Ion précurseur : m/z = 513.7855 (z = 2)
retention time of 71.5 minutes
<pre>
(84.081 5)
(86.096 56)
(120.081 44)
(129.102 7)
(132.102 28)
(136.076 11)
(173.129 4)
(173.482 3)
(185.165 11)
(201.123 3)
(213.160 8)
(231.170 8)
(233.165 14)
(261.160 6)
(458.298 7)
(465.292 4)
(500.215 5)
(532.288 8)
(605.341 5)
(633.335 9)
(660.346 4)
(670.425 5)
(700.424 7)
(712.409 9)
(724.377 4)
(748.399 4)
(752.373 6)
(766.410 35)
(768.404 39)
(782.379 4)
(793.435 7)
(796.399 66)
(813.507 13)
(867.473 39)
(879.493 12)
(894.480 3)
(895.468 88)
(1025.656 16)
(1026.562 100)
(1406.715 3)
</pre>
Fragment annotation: 1026.562 = parent, 895.468 = b(7), 796.399 = b(6), 86.096 = imm(L/I), 120.081 = imm(F), 867.473 = a(7), 768.404 = a(6), 766.410 = y(6), 132.102 = y(1), 233.165 = a(2), 879.493 = y(7), 136.076 = imm(Y), 633.335 = b(5), 532.288 = b(4), 213.160 = y(2)-18, 231.170 = y(2), 261.160 = b(2), 605.341 = a(5), 748.399 = y(6)-18
Likeliest peptide: FLDRTYVL
How sure: secure
PTMs: none
Molecular formula: C49H75N11O13
Calculated mass: 1025.5546 Da
Error: +1.8 ppm
Share of listed intensity explained: 82%
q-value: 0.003
Precursor neutral mass: 1025.556 Da

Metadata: Sample from Homo sapiens. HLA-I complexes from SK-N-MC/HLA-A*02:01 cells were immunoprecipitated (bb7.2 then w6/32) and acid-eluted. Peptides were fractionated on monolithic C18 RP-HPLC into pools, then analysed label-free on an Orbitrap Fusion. Experimental condition: run type: fraction series; strain: SK-N-MC expressing HLA-A*02:01; material: cells; health: Ewing sarcoma; treatment: untreated; extract: HLA class I peptides (bb7.2 immunoprecipitation); fraction: 5. No protease digestion was performed before the peptides were measured. Measured on Orbitrap Fusion.